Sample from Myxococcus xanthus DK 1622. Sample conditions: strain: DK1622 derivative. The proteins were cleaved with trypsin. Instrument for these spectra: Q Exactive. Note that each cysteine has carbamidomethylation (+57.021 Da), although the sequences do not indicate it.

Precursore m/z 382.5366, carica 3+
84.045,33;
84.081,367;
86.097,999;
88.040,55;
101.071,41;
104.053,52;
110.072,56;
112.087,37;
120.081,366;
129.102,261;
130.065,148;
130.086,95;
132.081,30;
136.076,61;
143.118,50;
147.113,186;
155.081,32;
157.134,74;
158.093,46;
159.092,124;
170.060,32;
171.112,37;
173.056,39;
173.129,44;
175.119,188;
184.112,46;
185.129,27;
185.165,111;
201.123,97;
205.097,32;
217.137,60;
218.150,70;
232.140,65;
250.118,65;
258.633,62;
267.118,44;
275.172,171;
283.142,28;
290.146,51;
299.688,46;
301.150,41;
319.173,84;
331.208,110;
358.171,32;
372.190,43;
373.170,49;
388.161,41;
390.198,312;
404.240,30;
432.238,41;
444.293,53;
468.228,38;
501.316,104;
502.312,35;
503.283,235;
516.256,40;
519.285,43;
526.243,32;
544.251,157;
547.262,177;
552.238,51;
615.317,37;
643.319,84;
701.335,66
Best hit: KEWQALDQK - very high
Calculated mass: 1144.5877 Da; Error: +0.3 ppm; Explained intensity: 48%; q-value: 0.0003; Order not fixed by the main ion series: K1-A5
Annotation: immonium E-H2O 84.045, immonium K-NH3 84.081, immonium L/I 86.097, immonium D 88.040, immonium Q 101.071, y1-H2O 129.102, y1-NH3 130.086, y1 147.113, immonium W 159.092, y2 275.172, y3-H2O 372.190, y3-NH3 373.170, y3 390.198, y4 503.283, b5 643.319